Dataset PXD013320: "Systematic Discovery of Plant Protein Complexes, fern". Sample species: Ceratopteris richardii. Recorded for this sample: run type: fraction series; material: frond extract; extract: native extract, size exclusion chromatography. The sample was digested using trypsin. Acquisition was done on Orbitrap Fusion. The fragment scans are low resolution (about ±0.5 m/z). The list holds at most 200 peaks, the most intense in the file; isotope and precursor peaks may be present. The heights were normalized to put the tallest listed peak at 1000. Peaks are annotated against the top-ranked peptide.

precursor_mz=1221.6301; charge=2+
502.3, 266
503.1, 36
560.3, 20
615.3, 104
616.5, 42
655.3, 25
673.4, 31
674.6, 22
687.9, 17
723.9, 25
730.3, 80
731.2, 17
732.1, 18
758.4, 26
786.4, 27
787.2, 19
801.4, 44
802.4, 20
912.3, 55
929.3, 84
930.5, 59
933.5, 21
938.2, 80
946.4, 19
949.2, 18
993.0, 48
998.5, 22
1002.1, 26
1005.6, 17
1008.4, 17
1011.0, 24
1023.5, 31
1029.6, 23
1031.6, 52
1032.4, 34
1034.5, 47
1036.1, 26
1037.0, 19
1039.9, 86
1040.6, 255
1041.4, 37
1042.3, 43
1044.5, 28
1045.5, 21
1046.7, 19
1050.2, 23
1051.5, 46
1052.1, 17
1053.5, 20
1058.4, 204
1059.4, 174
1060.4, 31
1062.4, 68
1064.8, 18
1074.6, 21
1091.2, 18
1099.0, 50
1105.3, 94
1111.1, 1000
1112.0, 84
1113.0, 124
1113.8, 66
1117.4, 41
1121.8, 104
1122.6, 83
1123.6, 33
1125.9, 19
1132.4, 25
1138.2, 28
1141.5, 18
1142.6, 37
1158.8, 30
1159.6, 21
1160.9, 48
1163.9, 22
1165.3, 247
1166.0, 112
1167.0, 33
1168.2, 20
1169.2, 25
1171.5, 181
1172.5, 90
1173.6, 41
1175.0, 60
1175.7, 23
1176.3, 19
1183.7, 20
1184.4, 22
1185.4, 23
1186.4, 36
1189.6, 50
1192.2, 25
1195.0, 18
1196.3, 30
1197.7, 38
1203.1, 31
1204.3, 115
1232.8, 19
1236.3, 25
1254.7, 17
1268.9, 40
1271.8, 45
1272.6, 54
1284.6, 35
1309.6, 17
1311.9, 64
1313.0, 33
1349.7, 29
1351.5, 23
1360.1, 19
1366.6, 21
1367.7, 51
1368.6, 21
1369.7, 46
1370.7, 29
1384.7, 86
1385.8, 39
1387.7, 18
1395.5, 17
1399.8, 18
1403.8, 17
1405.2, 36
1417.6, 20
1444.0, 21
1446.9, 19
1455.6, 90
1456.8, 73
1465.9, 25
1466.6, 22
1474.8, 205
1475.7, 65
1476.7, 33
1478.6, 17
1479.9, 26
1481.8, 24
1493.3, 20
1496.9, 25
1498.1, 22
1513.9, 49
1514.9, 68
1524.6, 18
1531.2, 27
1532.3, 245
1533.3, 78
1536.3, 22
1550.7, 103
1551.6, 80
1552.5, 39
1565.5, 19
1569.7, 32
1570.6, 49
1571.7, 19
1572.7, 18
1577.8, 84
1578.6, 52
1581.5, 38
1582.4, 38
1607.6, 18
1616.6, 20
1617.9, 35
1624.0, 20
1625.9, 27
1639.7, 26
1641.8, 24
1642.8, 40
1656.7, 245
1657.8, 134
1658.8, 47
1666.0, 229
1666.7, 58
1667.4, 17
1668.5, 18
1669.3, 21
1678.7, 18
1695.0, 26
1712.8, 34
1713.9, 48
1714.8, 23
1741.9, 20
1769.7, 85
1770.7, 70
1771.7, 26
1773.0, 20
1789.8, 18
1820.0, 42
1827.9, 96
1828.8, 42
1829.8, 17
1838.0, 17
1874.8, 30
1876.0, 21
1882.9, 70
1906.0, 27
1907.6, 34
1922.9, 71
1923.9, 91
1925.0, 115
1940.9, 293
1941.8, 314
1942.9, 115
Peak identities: 502.3 y4, 615.3 y5, 616.5 y5 M+1, 655.3 b6-H2O, 673.4 b6, 730.3 y6, 731.2 y6 M+1, 786.4 b7, 801.4 y7, 802.4 y7 M+1, 929.3 y8, 930.5 y8 M+1, 1039.9 y19++, 1044.5 b10, 1045.5 b10 M+1, 1058.4 y9, 1059.4 y9 M+1, 1121.8 y20++, 1171.5 y10, 1172.5 y10 M+1, 1284.6 y11, 1367.7 b13-NH3, 1368.6 b13-NH3 M+1, 1384.7 b13, 1385.8 b13 M+1, 1455.6 y13, 1456.8 y13 M+1, 1513.9 b14, 1569.7 y14, 1639.7 y15-NH3, 1641.8 b15, 1656.7 y15, 1657.8 y15 M+1, 1712.8 b16, 1769.7 y16, 1770.7 y16 M+1, 1827.9 b17, 1828.8 b17 M+1, 1882.9 y17, 1922.9 b18-H2O, 1923.9 b18-H2O M+1, 1940.9 b18, 1941.8 b18 M+1
Peptide: SLYPVLLSNGNLIEQADLPDDR
Conf.: 0.99
Elemental formula: C107H172N28O37 | Backbone bonds with an ion: 16 of 21 | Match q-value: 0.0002 | Protein match: Puromycin-sensitive aminopeptidase (KP509_03G019600, A0A8T2UXW5) | Position in protein: 267-288 | Protein's organism: Ceratopteris richardii | Observed mass: 2441.246 Da